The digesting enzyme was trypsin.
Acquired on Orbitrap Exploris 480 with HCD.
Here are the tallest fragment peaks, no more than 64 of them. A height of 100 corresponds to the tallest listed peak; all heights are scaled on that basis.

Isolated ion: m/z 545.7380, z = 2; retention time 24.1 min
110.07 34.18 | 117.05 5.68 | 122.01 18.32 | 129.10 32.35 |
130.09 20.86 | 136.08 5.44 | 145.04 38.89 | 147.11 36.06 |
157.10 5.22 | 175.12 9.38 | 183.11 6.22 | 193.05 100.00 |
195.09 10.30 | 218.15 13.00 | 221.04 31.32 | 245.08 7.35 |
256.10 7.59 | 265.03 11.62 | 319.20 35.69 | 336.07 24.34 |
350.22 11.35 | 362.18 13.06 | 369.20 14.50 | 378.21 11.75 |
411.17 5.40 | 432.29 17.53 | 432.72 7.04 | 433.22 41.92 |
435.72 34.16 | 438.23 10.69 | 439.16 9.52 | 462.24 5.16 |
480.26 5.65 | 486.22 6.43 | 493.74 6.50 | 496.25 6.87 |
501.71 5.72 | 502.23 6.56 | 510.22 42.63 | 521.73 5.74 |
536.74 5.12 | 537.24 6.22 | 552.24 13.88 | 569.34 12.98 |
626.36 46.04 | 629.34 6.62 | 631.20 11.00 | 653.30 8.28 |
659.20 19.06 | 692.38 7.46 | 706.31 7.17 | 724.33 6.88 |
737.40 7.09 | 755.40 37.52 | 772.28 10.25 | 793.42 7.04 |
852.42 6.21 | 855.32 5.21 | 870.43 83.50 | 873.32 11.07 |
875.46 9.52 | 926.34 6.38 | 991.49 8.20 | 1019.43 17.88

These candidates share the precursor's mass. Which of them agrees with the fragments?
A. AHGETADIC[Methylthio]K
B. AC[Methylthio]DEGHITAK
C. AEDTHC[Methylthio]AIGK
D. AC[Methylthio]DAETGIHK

Select B (AC[Methylthio]DEGHITAK).

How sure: firm, 99%
Marked peaks: a2 = 193.05; y8 = 870.43; y6 = 626.36; y9++ = 510.22; y7 = 755.40; y1 = 147.11; y3 = 319.20; Imm-H = 110.07; y8++ = 435.72; y1-H2O = 129.10; b2 = 221.04; b3 = 336.07; y1-NH3 = 130.09; b6 = 659.20; y9 = 1019.43; y4 = 432.29; y7-H2O++ = 369.20; y2 = 218.15; y5 = 569.34; y7++ = 378.21; internal C[Methylthio]D = 265.03; b8 = 873.32; a6 = 631.20; internal GH = 195.09; b7 = 772.28; internal DEGH = 439.16; internal DE = 245.08; y7-H2O = 737.40; b9-H2O = 926.34; prec-H2O++ iso1 = 537.24; y8-H2O = 852.42; y9-NH3++ = 501.71; b8-H2O = 855.32; prec-H2O++ = 536.74